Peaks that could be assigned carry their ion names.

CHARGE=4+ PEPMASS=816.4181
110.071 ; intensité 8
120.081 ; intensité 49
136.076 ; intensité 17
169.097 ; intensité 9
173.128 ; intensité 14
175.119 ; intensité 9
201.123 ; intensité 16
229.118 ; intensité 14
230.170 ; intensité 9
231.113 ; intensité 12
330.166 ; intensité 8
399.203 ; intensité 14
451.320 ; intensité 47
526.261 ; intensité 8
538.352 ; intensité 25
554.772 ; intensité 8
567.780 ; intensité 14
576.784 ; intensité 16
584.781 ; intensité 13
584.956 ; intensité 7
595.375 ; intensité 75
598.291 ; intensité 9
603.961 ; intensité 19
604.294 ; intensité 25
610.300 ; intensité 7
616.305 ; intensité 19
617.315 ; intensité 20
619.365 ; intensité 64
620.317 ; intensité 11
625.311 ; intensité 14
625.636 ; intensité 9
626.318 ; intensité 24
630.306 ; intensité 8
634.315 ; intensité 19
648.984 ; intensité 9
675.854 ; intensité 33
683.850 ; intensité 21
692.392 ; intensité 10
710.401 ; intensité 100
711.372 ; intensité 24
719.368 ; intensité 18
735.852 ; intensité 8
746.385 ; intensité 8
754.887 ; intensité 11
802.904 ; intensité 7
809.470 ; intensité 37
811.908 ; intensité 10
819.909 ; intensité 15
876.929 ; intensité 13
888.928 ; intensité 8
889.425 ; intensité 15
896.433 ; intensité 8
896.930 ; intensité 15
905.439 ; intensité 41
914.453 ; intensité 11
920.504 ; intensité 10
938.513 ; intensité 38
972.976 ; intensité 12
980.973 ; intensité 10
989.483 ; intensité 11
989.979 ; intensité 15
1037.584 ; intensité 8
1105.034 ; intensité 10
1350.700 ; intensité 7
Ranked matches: none found
Neutral mass: 3261.643 Da

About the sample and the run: Species: Mus musculus. Recorded for this sample: extract: streptavidin-enriched biotinylated proteins; fraction: fraction 2. Enzyme used for proteolysis: trypsin. For these spectra the fragmentation method was HCD.